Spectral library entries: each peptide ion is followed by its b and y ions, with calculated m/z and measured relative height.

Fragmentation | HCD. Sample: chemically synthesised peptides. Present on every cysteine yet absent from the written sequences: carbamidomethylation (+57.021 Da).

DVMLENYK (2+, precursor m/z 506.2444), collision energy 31
<peaks>
797.3862 | 100 [y6]
666.3457 | 61 [y5]
215.1026 | 45 [b2]
553.2617 | 37 [y4]
424.2191 | 20 [y3]
147.1128 | 15 [y1]
310.1761 | 12 [y2]
346.1431 | 8 [b3]
399.1967 | 6 [y6 2+]
</peaks>

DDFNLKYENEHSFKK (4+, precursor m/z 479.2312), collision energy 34
<peaks>
147.1128 | 100 [y1]
591.2829 | 47 [y9 2+]
231.0612 | 30 [b2]
561.9545 | 30 [y13 3+]
655.3304 | 28 [y10 2+]
512.9317 | 26 [y12 3+]
509.3082 | 20 [y4]
275.2078 | 15 [y2]
445.2299 | 14 [y7 2+]
323.6872 | 13 [y5 2+]
509.7513 | 13 [y8 2+]
600.2968 | 12 [y14 3+]
711.8724 | 12 [y11 2+]
422.2762 | 11 [y3]
646.3671 | 11 [y5]
437.2227 | 10 [y10 3+]
474.9174 | 10 [y11 3+]
768.8939 | 5 [y12 2+]
1018.4952 | 5 [y8]
1181.5586 | 5 [y9]
388.2085 | 4 [y6 2+]
775.4097 | 4 [y6]
889.4526 | 3 [y7]
378.1296 | 2 [b3]
</peaks>

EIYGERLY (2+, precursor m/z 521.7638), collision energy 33
<peaks>
800.3937 | 100 [y6]
637.3304 | 87 [y5]
182.0812 | 33 [y1]
451.2664 | 12 [y3]
580.3090 | 12 [y4]
861.4465 | 11 [b7]
243.1339 | 10 [b2]
400.7005 | 9 [y6 2+]
295.1652 | 3 [y2]
913.4778 | 1 [y7]
</peaks>

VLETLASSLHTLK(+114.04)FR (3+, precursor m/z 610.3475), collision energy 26
<peaks>
808.9414 | 100 [y13 2+]
744.4201 | 36 [y12 2+]
637.3542 | 26 [y10 2+]
213.1598 | 22 [b2]
865.4834 | 18 [y14 2+]
693.8962 | 14 [y11 2+]
601.8356 | 10 [y9 2+]
342.2024 | 5 [b3]
443.2500 | 3 [b4]
558.3196 | 3 [y8 2+]
778.4570 | 3 [y5]
915.5159 | 3 [y6]
458.2616 | 2 [y6 2+]
556.3341 | 2 [b5]
564.3253 | 2 [y3]
677.4093 | 2 [y4]
322.1874 | 1 [y2]
1202.6641 | 1 [y9]
</peaks>

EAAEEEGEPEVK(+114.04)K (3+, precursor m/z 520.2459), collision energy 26
<peaks>
357.7109 | 100 [y5 2+]
714.4145 | 69 [y5]
201.0870 | 16 [b2]
716.2733 | 11 [b7]
488.3191 | 8 [y3]
579.7855 | 8 [y9 2+]
389.2507 | 6 [y2]
617.3617 | 6 [y4]
679.8253 | 6 [y11 2+]
845.3159 | 6 [b8]
515.2642 | 5 [y8 2+]
530.2093 | 5 [b5]
659.2519 | 5 [b6]
900.4785 | 5 [y7]
644.3068 | 4 [y10 2+]
272.1241 | 3 [b3]
401.1667 | 3 [b4]
450.7429 | 3 [y7 2+]
422.2322 | 1 [y6 2+]
843.4570 | 1 [y6]
1029.5211 | 1 [y8]
</peaks>

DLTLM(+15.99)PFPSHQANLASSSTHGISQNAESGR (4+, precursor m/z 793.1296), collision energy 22
<peaks>
860.7444 | 100 [y25 3+]
909.7562 | 44 [y26 3+]
779.3707 | 21 [y23 3+]
981.1334 | 18 [y28 3+]
590.2854 | 13 [b5]
947.4509 | 13 [y27 3+]
330.1660 | 10 [b3]
229.1183 | 6 [b2]
443.2500 | 6 [b4]
759.3506 | 5 [y15 2+]
794.8691 | 5 [y16 2+]
828.3934 | 4 [y24 3+]
908.4326 | 4 [y18 2+]
1168.5524 | 4 [y23 2+]
848.3857 | 2 [y8]
943.9512 | 2 [y19 2+]
1018.4914 | 2 [y10]
834.4066 | 1 [b7]
851.4112 | 1 [y17 2+]
1007.9806 | 1 [y20 2+]
</peaks>

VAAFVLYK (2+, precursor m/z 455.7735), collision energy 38
<peaks>
310.1761 | 100 [y2]
171.1128 | 80 [b2]
423.2602 | 54 [y3]
147.1128 | 52 [y1]
389.2183 | 43 [b4]
522.3286 | 24 [y4]
740.4341 | 15 [y6]
811.4713 | 14 [y7]
669.3970 | 12 [y5]
242.1499 | 11 [b3]
</peaks>

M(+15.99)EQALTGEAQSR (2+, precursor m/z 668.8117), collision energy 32
<peaks>
748.3584 | 100 [y7]
932.4796 | 71 [y9]
861.4424 | 64 [y8]
647.3107 | 55 [y6]
405.1439 | 39 [b3]
1060.5382 | 33 [y10]
277.0853 | 29 [b2]
476.1810 | 27 [b4]
461.2467 | 14 [y4]
175.1190 | 8 [y1]
590.2892 | 7 [y5]
262.1510 | 6 [y2]
589.2650 | 6 [b5]
1189.5808 | 6 [y11]
390.2096 | 5 [y3]
690.3127 | 5 [b6]
</peaks>

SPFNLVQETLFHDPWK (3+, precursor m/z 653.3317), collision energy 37
<peaks>
430.2449 | 100 [y3]
185.0921 | 35 [b2]
333.1921 | 24 [y2]
829.3992 | 24 [y6]
559.2875 | 23 [b5]
682.3307 | 23 [y5]
147.1128 | 21 [y1]
545.2719 | 18 [y4]
446.2034 | 17 [b4]
1043.5309 | 14 [y8]
1172.5735 | 13 [y9]
942.4832 | 11 [y7]
332.1605 | 10 [b3]
658.3559 | 10 [b6]
1300.6321 | 8 [y10]
415.2032 | 6 [y6 2+]
522.2691 | 4 [y8 2+]
700.3539 | 4 [y11 2+]
1399.7004 | 4 [y11]
341.6690 | 3 [y5 2+]
786.4145 | 3 [b7]
915.4570 | 2 [b8]
</peaks>